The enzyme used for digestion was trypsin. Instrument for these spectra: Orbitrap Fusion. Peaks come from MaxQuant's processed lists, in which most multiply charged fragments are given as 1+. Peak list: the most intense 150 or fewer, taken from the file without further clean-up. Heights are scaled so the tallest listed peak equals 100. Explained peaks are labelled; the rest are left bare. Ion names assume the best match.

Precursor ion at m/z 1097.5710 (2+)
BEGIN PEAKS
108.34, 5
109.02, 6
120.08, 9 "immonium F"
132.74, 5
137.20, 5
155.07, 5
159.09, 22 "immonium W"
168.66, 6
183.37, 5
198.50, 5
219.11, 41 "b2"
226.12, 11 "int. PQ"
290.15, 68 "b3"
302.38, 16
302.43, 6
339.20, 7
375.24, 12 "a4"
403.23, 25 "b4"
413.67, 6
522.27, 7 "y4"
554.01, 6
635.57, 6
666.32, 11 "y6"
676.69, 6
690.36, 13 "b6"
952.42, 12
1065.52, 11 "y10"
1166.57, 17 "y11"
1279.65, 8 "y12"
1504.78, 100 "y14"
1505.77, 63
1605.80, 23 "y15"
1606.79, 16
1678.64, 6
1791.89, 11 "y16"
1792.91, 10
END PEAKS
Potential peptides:
- FAALWTPQLTLNTAGSPSYR (prob. 0.99)
Modified residues: none; Molecular formula: C101H152N26O29; Theoretical neutral mass: 2193.1219 Da; Precursor mass error: +2.5 ppm; Bonds covered: 10 of 19; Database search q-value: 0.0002; Measured neutral mass: 2193.127 Da